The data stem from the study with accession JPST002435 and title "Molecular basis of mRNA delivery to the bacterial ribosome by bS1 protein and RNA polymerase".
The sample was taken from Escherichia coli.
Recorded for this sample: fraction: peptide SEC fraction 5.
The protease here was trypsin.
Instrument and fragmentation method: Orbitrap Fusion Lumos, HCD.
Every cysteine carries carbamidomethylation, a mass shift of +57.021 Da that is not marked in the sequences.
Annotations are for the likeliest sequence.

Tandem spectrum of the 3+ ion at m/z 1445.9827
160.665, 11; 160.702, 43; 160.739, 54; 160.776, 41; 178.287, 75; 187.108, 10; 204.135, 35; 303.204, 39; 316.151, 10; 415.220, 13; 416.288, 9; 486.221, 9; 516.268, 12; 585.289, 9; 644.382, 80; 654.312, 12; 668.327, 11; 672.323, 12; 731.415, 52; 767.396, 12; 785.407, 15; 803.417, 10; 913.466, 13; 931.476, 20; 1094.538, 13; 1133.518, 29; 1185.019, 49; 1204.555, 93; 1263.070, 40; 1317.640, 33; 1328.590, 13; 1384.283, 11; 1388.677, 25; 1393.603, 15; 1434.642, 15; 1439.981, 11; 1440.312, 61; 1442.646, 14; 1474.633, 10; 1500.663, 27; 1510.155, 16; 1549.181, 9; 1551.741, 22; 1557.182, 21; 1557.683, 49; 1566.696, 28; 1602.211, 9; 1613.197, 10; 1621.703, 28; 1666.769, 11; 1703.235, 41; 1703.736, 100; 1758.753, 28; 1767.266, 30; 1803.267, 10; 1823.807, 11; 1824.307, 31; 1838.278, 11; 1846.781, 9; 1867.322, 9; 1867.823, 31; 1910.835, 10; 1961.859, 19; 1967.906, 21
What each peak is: nothing assigned
Candidate: none found
Precursor neutral mass: 4334.926 Da